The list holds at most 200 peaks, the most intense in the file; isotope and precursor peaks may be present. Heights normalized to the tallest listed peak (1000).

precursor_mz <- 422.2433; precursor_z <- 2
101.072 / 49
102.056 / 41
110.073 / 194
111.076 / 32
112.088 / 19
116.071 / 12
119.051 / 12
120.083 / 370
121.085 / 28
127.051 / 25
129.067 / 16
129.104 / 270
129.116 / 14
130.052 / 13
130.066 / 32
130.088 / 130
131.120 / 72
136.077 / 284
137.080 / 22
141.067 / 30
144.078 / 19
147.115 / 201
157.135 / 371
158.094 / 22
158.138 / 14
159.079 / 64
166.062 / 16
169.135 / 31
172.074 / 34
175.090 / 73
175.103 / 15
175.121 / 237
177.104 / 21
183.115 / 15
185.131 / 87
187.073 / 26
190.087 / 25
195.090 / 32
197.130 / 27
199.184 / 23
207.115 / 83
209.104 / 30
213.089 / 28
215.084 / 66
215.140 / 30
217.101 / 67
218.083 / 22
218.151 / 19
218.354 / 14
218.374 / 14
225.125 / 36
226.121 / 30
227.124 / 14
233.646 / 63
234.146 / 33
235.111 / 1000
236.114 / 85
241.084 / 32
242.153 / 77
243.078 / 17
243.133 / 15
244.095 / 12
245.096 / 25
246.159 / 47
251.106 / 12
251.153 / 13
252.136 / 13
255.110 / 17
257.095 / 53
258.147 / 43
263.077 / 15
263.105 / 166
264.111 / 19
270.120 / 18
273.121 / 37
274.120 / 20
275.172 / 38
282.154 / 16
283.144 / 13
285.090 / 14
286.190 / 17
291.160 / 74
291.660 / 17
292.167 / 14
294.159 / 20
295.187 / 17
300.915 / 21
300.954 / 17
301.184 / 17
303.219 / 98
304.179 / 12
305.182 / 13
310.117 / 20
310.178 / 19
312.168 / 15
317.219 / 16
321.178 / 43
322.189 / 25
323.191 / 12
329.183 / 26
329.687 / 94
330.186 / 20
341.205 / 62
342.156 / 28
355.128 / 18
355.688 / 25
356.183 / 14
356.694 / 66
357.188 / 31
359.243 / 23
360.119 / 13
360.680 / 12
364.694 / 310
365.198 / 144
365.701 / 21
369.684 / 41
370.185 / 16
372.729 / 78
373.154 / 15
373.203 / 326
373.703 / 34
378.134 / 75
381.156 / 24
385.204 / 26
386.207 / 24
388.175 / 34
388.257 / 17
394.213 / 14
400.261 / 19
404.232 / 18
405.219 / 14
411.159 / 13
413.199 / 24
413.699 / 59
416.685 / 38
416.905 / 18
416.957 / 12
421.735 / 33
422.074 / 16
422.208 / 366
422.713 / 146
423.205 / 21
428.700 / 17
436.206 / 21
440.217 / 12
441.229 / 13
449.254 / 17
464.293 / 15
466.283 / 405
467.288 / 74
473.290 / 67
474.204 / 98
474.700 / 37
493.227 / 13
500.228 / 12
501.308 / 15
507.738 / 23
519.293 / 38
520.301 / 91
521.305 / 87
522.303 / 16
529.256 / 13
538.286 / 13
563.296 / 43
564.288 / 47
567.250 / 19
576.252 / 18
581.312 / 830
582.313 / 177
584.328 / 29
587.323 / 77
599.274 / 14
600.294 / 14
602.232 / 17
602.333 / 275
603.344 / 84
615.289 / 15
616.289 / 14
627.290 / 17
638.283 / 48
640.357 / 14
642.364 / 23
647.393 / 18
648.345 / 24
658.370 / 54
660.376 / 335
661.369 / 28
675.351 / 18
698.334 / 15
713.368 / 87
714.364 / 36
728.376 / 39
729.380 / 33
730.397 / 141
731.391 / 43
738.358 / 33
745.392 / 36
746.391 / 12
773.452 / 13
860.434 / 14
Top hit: IQENIAR (90%)
Modifications: none | Monoisotopic mass: 842.4610 Da | Explained intensity: 10% | Bonds covered: 6 of 6 | Measured neutral mass: 842.472 Da | Cleavage: one end was not made by the enzyme
Fragment matches:
175.121 y1
246.159 y2
359.243 y3
473.290 y4
602.333 y5
730.397 y6
242.153 b2
158.094 y1-NH3
584.328 y5-H2O
713.368 y6-NH3
356.694 y6-H2O 2+
357.188 y6-NH3 2+
225.125 b2-NH3
101.072 immonium Q
102.056 immonium E
112.088 immonium R-NH3
129.116 immonium R

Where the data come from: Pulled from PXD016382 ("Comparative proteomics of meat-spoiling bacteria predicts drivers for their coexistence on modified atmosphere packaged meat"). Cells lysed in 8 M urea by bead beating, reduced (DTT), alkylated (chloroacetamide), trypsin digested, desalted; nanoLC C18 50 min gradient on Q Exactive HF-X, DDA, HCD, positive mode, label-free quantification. Experimental condition: material: bacterial cells; medium: meat simulation medium; time: exponential growth phase. Digest: trypsin. Run on Q Exactive HF-X, fragmented with HCD.